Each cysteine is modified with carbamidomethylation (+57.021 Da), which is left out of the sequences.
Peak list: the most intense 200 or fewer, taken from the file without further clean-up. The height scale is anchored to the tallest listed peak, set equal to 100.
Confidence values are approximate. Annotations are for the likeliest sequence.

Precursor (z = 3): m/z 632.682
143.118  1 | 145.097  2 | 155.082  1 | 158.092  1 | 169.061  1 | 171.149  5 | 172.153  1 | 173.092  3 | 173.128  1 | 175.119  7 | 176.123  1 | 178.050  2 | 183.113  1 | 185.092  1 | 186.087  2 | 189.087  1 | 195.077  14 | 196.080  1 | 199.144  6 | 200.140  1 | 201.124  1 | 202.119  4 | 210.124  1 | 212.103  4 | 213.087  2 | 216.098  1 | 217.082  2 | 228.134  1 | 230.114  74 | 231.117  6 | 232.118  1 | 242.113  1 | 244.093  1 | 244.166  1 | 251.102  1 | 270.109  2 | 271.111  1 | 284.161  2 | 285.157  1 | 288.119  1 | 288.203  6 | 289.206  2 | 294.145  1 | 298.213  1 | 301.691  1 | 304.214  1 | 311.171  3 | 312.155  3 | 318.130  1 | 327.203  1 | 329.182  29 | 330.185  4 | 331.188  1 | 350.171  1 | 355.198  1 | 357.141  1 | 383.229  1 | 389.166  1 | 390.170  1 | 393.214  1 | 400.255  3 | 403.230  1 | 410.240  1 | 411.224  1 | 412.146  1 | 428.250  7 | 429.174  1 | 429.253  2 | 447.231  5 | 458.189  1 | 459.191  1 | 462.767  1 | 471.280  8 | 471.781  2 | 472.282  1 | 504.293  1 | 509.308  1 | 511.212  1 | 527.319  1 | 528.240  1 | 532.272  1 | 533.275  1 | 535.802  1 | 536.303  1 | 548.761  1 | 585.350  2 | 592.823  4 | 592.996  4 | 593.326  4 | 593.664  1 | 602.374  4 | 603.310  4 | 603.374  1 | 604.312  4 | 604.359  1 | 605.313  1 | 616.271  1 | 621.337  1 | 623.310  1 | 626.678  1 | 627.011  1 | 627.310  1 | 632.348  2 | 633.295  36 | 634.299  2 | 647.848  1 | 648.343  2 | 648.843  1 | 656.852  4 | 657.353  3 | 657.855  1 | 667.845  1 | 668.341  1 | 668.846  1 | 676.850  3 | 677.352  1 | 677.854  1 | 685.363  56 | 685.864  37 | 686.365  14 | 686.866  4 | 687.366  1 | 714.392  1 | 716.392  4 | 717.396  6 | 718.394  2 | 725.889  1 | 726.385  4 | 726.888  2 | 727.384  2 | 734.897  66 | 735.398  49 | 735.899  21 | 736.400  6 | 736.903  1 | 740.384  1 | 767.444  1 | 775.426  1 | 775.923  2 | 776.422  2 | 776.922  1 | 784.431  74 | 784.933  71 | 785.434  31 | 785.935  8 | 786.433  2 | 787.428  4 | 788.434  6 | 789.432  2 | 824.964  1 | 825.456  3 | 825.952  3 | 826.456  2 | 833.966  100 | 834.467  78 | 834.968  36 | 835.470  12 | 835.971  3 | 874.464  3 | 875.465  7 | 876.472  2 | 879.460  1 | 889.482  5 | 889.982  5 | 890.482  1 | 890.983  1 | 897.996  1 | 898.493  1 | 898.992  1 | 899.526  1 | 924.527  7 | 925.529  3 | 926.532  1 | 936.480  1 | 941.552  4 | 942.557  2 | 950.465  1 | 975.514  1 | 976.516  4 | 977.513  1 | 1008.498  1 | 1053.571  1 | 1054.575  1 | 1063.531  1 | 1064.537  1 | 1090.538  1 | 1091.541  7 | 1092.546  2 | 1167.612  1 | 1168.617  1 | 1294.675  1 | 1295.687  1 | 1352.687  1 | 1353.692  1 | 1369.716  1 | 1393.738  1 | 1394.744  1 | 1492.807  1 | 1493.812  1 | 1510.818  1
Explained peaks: 175.119 [y1 +R] | 602.374 [y5] | 301.691 [y5 2+] | 941.552 [y8 +PIE] | 471.280 [y8 2+] | 535.802 [y9 2+ +E] | 592.823 [y10 2+ +N] | 656.852 [y11 2+ +Q] | 1369.716 [y12 +G] | 685.363 [y12 2+] | 734.897 [y13 2+ +V] | 784.431 [y14 2+ +V] | 833.966 [y15 2+ +V] | 897.996 [y16 2+ +Q] | 230.114 [b2 +TQ] | 329.182 [b3 +V] | 428.250 [b4 +V] | 527.319 [b5 +V] | 1294.675 [b12] | 158.092 [y1-NH3] | 585.350 [y5-NH3] | 714.392 [y6-NH3] | 924.527 [y8-NH3] | 462.767 [y8-NH3 2+] | 1053.571 [y9-NH3] | 1167.612 [y10-NH3] | 647.848 [y11-H2O 2+] | 648.343 [y11-NH3 2+] | 1352.687 [y12-NH3] | 676.850 [y12-NH3 2+] | 725.889 [y13-H2O 2+] | 726.385 [y13-NH3 2+] | 775.426 [y14-H2O 2+] | 775.923 [y14-NH3 2+] | 824.964 [y15-H2O 2+] | 825.456 [y15-NH3 2+] | 889.482 [y16-NH3 2+] | 212.103 [b2-H2O] | 213.087 [b2-NH3] | 311.171 [b3-H2O] | 312.155 [b3-NH3] | 410.240 [b4-H2O] | 411.224 [b4-NH3] | 509.308 [b5-H2O] | 202.119 [a2] | 400.255 [a4] | 626.678 [parent-H2O 3+] | 627.011 [parent-NH3 3+] | 171.149 [VV-CO internal] | 186.087 [GQ internal] | 189.087 [ES-CO internal] | 199.144 [VV internal] | 200.140 [QV-CO internal] | 216.098 [NE-CO internal] | 217.082 [ES internal] | 228.134 [QV internal] | 244.093 [NE internal] | 270.109 [ESA-H2O internal] | 285.157 [VGQ internal] | 288.119 [ESA internal] | 298.213 [VVV internal] | 327.203 [QVV internal] | 429.174 [GQNE internal] | 172.153 [VV-CO internal iso1] | 176.123 [y1 iso1] | 231.117 [b2 iso1] | 232.118 [b2 iso2] | 271.111 [ESA-H2O internal iso1] | 330.185 [b3 iso1] | 331.188 [b3 iso2] | 429.253 [b4 iso1] | 471.781 [y8 2+ iso1] | 472.282 [y8 2+ iso2] | 536.303 [y9 2+ iso1] | 593.326 [y10 2+ iso1] | 603.374 [y5 iso1] | 648.843 [y11-NH3 2+ iso1] | 657.353 [y11 2+ iso1] | 657.855 [y11 2+ iso2] | 677.352 [y12-NH3 2+ iso1] | 677.854 [y12-NH3 2+ iso2] | 685.864 [y12 2+ iso1] | 686.365 [y12 2+ iso2] | 686.866 [y12 2+ iso3] | 726.888 [y13-NH3 2+ iso1] | 727.384 [y13-NH3 2+ iso2] | 735.398 [y13 2+ iso1] | 735.899 [y13 2+ iso2] | 736.400 [y13 2+ iso3] | 776.422 [y14-NH3 2+ iso1] | 776.922 [y14-NH3 2+ iso2] | 784.933 [y14 2+ iso1] | 785.434 [y14 2+ iso2] | 785.935 [y14 2+ iso3] | 825.952 [y15-NH3 2+ iso1] | 826.456 [y15-NH3 2+ iso2] | 834.467 [y15 2+ iso1] | 834.968 [y15 2+ iso2] | 835.470 [y15 2+ iso3] | 889.982 [y16-NH3 2+ iso1] | 890.482 [y16-NH3 2+ iso2] | 890.983 [y16-NH3 2+ iso3] | 898.493 [y16 2+ iso1] | 898.992 [y16 2+ iso2] | 925.529 [y8-NH3 iso1] | 926.532 [y8-NH3 iso2] | 942.557 [y8 iso1] | 1054.575 [y9-NH3 iso1] | 1168.617 [y10-NH3 iso1] | 1295.687 [b12 iso1] | 1353.692 [y12-NH3 iso1]
Rank 1: TQVVVGQNEPIESALRR
Estimated probability: 99%
Molecular formula: C80H138N26O27 | Matched intensity: 83% | Bonds covered: 11 of 16 | Source protein: Small ribosomal subunit protein bS21 (rpsU, P48949) | Protein positions: 2-18 | Taxon: Synechocystis sp. | Precursor neutral mass: 1895.024 Da

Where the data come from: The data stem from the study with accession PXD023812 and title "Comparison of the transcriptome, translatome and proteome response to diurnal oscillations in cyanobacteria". The sample was obtained from Synechocystis sp. PCC 6803 substr. GT-I. Conditions of this sample: strain: PCC 6803 substrain GT-I; material: cells; medium: BG-11; setting: turbidostat photobioreactor, artificial day-night light regime, 7% CO2. Digestion was done with trypsin. Data were collected with HCD fragmentation on Q Exactive HF.